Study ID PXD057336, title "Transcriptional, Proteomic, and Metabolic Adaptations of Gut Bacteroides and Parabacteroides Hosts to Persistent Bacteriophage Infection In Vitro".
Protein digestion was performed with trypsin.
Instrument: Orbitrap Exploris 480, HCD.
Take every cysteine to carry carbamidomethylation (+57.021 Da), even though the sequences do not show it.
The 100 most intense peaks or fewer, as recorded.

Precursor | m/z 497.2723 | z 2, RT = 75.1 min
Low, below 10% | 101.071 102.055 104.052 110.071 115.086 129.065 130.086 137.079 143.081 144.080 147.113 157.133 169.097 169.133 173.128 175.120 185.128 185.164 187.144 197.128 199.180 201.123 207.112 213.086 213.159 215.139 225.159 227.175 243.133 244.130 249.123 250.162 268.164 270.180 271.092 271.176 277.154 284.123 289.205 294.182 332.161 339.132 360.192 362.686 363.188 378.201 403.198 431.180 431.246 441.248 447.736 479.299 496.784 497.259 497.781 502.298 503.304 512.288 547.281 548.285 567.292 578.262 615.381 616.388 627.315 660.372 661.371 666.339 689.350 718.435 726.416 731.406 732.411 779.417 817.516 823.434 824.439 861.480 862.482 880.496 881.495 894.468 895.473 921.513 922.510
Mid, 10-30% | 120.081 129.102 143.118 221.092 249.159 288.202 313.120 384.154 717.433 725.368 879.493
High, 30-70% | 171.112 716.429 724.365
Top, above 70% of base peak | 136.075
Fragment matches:
ion	m/z
y1 +K	147.113
y2 +F	294.182
y3 +F	441.248
y4 +A	512.288
y5 +D	627.315
y6 +P	724.365
y6++	362.686
y7 +V	823.434
y8 +A	894.468
y8++	447.736
b2 +VA	171.112
b3 +V	270.180
y1-H2O	129.102
y1-NH3	130.086
y2-NH3	277.154
a2	143.118
internal-AVP	268.164
internal-PDA	284.123
internal-PDAFF	578.262
imm F	120.081
y6++ iso1	363.188
y6 iso1	725.368
y7 iso1	824.439
y8 iso1	895.473
Proposed sequence: VAVPDAFFK - 99%
Mods: none; Precursor neutral mass: 992.530 Da; Residues the ladder does not order: none